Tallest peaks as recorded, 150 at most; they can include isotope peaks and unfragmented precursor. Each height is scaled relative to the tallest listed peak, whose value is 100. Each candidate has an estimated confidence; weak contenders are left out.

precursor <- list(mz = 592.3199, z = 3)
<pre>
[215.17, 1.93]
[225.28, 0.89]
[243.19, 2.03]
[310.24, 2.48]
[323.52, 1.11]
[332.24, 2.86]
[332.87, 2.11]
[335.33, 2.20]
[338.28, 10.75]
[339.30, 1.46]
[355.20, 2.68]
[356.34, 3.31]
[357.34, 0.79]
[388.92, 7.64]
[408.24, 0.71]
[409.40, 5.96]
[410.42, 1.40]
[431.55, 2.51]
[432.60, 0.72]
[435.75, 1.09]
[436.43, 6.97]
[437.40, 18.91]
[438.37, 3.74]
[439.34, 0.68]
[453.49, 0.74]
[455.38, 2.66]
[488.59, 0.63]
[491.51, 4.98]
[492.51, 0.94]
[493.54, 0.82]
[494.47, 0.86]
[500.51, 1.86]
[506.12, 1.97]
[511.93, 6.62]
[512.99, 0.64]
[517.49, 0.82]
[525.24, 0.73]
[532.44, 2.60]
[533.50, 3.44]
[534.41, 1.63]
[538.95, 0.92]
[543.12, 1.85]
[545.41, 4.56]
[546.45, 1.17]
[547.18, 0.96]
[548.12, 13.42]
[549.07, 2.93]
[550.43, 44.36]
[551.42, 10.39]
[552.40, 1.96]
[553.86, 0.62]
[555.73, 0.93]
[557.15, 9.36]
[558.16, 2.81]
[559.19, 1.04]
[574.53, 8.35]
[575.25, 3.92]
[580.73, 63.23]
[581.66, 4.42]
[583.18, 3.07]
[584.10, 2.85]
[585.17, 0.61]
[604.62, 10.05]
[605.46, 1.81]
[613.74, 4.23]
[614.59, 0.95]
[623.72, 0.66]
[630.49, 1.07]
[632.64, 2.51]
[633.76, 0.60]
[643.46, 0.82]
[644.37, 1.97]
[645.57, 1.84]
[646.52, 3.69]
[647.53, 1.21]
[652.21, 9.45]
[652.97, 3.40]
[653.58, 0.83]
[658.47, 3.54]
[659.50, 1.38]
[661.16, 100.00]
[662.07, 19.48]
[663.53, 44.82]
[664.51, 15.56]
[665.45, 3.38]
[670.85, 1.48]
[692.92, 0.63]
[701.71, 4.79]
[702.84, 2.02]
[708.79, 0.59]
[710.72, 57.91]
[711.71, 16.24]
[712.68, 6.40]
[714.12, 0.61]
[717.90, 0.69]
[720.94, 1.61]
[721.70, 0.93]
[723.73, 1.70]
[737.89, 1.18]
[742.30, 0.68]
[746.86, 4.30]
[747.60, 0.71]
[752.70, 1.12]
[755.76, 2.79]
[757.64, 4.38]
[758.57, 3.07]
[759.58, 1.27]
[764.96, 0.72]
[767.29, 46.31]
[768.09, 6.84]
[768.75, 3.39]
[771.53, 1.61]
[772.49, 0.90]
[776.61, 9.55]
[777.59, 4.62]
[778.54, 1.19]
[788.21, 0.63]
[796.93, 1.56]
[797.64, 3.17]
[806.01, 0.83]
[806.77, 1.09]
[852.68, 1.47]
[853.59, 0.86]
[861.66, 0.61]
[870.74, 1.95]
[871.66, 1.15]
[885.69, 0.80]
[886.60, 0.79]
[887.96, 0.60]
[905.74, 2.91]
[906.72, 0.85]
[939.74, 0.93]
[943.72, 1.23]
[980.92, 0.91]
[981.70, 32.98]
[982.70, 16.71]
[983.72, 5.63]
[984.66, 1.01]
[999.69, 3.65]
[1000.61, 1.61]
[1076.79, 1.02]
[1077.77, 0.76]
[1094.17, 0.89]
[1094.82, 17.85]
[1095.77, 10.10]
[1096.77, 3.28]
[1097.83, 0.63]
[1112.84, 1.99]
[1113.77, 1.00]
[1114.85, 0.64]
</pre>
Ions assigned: 243.19 is b2; 335.33 is y3; 338.28 is b3-H2O; 356.34 is b3; 357.34 is b3 iso1; 436.43 is y4; 437.40 is b4-H2O; 438.37 is b4-H2O iso1; 455.38 is b4; 532.44 is y5-H2O; 548.12 is b10-H2O(2+); 550.43 is y5; 551.42 is y5 iso1; 557.15 is b10(2+); 604.62 is b11-H2O(2+); 632.64 is y11(2+); 646.52 is y6-NH3; 647.53 is y6-NH3 iso1; 652.21 is y12-H2O(2+); 661.16 is y12(2+); 663.53 is y6; 664.51 is y6 iso1; 710.72 is y13(2+); 767.29 is y14(2+); 776.61 is y7; 777.59 is y7 iso1; 905.74 is y8; 906.72 is y8 iso1; 981.70 is b9-H2O; 982.70 is b9-H2O iso1; 999.69 is b9; 1000.61 is b9 iso1; 1094.82 is b10-H2O; 1095.77 is b10-H2O iso1
Best hit: ELIVGKDDELLNTSTK, probability 99%
PTMs: none
Elemental formula: C76H131N19O29
Mass error: +1.0 ppm
Order not fixed by the main ion series: E1-L2, K6-D8, S14-K16

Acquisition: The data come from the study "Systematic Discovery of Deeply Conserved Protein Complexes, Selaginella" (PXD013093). Sample species: Selaginella moellendorffii. The sample: run type: fraction series; material: green tissue; extract: native protein extract, size exclusion chromatography; fraction: SEC fraction 30. Digestion was done with trypsin. Instrument = Orbitrap Fusion Lumos. Low-resolution MS/MS; allow 0.5 m/z on fragment masses.